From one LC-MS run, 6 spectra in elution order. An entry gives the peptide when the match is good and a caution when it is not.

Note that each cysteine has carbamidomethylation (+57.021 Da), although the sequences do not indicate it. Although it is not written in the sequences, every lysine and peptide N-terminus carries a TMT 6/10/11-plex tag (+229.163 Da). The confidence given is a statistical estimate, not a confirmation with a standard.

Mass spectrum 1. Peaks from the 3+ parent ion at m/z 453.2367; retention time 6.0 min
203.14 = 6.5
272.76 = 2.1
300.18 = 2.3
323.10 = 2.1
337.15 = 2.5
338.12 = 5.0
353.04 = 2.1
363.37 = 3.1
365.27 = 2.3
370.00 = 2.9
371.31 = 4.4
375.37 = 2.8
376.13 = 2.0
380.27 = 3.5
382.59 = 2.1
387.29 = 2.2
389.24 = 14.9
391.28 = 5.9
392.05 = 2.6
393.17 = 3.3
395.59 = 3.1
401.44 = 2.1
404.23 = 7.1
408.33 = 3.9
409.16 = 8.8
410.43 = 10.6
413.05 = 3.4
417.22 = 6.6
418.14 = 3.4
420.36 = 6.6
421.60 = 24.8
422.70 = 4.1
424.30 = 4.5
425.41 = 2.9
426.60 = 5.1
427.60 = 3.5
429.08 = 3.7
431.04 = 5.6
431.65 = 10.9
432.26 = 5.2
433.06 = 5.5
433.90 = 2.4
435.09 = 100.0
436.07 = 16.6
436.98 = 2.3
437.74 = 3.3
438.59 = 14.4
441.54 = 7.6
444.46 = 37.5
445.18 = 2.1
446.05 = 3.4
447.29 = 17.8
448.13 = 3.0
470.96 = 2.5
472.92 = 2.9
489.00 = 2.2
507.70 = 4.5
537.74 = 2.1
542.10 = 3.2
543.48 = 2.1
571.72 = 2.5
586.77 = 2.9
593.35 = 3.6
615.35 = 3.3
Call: no reliable match

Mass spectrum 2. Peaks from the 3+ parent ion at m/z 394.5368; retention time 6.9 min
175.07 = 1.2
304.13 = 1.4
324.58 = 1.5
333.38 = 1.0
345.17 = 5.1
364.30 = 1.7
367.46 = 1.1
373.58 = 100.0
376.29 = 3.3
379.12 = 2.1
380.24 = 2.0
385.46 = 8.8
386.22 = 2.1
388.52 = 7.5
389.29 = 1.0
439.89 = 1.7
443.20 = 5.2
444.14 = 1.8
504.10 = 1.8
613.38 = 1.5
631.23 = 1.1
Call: unidentified

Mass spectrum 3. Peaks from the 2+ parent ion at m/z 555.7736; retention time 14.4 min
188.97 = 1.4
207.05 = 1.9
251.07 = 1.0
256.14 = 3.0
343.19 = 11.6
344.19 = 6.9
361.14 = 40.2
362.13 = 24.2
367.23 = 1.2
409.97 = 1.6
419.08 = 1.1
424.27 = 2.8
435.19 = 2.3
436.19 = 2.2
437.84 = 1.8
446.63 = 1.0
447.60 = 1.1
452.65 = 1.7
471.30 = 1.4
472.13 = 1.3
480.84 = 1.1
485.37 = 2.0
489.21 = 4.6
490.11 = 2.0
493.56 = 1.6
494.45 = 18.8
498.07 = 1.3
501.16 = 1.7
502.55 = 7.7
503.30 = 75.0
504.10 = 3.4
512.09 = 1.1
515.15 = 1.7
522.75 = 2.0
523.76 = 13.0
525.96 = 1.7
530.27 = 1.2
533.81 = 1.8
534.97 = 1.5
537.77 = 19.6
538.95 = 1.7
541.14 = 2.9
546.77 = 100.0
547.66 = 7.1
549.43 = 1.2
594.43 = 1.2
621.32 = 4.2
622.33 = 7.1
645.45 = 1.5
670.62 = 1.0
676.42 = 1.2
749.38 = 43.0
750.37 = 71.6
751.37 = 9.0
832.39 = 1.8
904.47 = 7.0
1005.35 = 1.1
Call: no confident match

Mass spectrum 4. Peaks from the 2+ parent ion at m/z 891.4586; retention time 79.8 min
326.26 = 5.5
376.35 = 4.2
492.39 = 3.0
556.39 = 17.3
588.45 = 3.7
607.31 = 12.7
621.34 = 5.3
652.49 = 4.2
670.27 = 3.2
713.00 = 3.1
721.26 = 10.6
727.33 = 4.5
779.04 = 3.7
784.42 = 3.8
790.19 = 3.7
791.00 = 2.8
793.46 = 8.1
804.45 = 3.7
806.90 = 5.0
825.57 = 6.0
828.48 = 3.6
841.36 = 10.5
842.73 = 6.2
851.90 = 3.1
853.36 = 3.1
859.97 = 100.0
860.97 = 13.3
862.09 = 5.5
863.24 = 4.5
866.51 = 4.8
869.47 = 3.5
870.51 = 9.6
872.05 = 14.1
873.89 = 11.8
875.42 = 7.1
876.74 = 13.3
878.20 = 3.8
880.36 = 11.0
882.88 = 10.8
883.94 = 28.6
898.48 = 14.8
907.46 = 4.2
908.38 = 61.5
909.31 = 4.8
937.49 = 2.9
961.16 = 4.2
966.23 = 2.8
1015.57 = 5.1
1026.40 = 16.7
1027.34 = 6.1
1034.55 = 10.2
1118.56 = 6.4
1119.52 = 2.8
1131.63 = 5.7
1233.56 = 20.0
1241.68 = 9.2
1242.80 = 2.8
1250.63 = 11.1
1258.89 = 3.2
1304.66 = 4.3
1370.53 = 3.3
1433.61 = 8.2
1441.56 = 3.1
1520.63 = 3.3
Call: unknown

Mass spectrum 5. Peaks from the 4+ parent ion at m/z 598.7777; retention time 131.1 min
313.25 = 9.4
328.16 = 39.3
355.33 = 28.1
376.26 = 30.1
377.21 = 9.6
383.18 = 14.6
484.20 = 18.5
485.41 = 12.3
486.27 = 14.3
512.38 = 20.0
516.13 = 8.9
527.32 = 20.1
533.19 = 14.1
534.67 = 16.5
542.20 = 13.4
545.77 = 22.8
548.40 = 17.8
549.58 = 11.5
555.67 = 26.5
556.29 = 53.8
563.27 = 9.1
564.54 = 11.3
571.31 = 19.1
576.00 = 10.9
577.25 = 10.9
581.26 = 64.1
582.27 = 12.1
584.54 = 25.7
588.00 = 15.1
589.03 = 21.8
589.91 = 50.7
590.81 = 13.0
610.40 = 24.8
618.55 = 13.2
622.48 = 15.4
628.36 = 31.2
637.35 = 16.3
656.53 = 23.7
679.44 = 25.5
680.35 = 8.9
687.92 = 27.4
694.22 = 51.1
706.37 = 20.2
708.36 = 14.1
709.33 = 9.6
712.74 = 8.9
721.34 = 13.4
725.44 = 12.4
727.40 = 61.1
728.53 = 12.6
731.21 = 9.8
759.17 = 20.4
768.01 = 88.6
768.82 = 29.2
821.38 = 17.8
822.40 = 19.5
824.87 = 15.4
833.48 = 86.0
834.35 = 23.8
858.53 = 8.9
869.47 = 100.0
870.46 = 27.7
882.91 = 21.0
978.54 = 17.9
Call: unidentified

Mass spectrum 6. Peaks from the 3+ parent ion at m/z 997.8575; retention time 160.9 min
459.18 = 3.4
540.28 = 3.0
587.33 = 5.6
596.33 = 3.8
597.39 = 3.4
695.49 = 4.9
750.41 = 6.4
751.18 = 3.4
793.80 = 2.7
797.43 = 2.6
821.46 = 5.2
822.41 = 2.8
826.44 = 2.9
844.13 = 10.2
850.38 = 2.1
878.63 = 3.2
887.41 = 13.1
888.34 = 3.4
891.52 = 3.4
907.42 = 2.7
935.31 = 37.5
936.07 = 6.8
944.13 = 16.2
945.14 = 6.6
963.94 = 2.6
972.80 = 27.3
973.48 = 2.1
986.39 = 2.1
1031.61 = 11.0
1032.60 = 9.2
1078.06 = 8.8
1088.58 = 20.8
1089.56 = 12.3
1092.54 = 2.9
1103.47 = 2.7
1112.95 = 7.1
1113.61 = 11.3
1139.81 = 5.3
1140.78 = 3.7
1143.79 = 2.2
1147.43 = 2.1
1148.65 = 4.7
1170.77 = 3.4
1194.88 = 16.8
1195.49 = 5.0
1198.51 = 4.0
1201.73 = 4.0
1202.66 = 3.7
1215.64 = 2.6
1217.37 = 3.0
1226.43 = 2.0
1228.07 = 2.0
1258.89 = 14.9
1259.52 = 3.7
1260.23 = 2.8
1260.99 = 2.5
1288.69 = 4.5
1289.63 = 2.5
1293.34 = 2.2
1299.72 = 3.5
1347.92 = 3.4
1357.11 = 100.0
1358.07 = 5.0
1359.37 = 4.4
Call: none found

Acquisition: The sample comes from Homo sapiens. Digestion of the proteins employed trypsin. For these measurements the instrument was Orbitrap Fusion Lumos and fragmentation was done by CID. Fragment m/z values are accurate only to about 0.5.